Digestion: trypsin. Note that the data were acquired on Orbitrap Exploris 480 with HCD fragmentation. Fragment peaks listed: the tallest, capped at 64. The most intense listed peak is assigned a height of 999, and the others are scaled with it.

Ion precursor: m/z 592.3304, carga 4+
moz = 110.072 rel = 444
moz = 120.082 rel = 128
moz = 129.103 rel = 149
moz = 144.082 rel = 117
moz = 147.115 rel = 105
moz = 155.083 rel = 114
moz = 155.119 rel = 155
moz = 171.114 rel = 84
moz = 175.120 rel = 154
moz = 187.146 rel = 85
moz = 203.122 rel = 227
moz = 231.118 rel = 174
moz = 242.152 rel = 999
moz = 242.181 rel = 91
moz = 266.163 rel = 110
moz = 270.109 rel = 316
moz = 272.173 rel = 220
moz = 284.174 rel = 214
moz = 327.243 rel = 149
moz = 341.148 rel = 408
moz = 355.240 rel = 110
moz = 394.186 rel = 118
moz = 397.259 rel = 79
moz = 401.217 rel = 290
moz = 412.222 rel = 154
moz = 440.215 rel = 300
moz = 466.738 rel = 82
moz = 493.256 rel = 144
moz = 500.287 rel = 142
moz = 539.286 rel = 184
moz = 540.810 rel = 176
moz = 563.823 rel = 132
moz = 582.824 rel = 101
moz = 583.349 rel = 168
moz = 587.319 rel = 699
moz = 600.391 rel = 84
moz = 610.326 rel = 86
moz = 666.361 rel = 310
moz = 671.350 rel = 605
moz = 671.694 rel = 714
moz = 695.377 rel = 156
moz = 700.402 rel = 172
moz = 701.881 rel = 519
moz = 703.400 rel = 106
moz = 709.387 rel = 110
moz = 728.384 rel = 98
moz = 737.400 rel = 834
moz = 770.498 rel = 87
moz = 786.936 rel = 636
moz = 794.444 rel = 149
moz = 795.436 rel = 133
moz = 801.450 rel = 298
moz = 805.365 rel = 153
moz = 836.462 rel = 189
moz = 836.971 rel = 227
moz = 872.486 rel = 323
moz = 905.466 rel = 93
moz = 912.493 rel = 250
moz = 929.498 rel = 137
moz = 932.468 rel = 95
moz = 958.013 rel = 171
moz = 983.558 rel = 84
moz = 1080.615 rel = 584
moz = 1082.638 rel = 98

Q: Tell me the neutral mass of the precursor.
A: 2365.292 Da; that is (m/z − 1.00728) times 4.

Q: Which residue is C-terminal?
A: Lysine [K].

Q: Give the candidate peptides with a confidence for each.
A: AGLLPGDAVVAAGGHPADTLSVLHK - 99%

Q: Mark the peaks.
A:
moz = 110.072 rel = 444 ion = immonium H
moz = 120.082 rel = 128 ion = unknown
moz = 129.103 rel = 149 ion = y1-H2O
moz = 144.082 rel = 117 ion = unknown
moz = 147.115 rel = 105 ion = y1
moz = 155.083 rel = 114 ion = int. PG
moz = 155.119 rel = 155 ion = unknown
moz = 171.114 rel = 84 ion = int. GL
moz = 175.120 rel = 154 ion = unknown
moz = 187.146 rel = 85 ion = unknown
moz = 203.122 rel = 227 ion = unknown
moz = 231.118 rel = 174 ion = unknown
moz = 242.152 rel = 999 ion = b3
moz = 242.181 rel = 91 ion = unknown
moz = 266.163 rel = 110 ion = y2-H2O
moz = 270.109 rel = 316 ion = int. PGD
moz = 272.173 rel = 220 ion = unknown
moz = 284.174 rel = 214 ion = y2
moz = 327.243 rel = 149 ion = a4
moz = 341.148 rel = 408 ion = int. PGDA
moz = 355.240 rel = 110 ion = b4
moz = 394.186 rel = 118 ion = unknown
moz = 397.259 rel = 79 ion = y3
moz = 401.217 rel = 290 ion = unknown
moz = 412.222 rel = 154 ion = unknown
moz = 440.215 rel = 300 ion = int. PGDAV
moz = 466.738 rel = 82 ion = unknown
moz = 493.256 rel = 144 ion = unknown
moz = 500.287 rel = 142 ion = unknown
moz = 539.286 rel = 184 ion = int. PGDAVV
moz = 540.810 rel = 176 ion = y10 2+
moz = 563.823 rel = 132 ion = unknown
moz = 582.824 rel = 101 ion = unknown
moz = 583.349 rel = 168 ion = unknown
moz = 587.319 rel = 699 ion = unknown
moz = 600.391 rel = 84 ion = unknown
moz = 610.326 rel = 86 ion = unknown
moz = 666.361 rel = 310 ion = y13 2+
moz = 671.350 rel = 605 ion = unknown
moz = 671.694 rel = 714 ion = unknown
moz = 695.377 rel = 156 ion = b8
moz = 700.402 rel = 172 ion = unknown
moz = 701.881 rel = 519 ion = y14 2+
moz = 703.400 rel = 106 ion = unknown
moz = 709.387 rel = 110 ion = unknown
moz = 728.384 rel = 98 ion = unknown
moz = 737.400 rel = 834 ion = y15 2+
moz = 770.498 rel = 87 ion = unknown
moz = 786.936 rel = 636 ion = y16 2+
moz = 794.444 rel = 149 ion = b9
moz = 795.436 rel = 133 ion = unknown
moz = 801.450 rel = 298 ion = unknown
moz = 805.365 rel = 153 ion = unknown
moz = 836.462 rel = 189 ion = y17 2+
moz = 836.971 rel = 227 ion = y17 2+ 13C
moz = 872.486 rel = 323 ion = unknown
moz = 905.466 rel = 93 ion = unknown
moz = 912.493 rel = 250 ion = unknown
moz = 929.498 rel = 137 ion = y19 2+
moz = 932.468 rel = 95 ion = unknown
moz = 958.013 rel = 171 ion = y20 2+
moz = 983.558 rel = 84 ion = y9
moz = 1080.615 rel = 584 ion = y10
moz = 1082.638 rel = 98 ion = unknown

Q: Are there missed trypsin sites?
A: None present.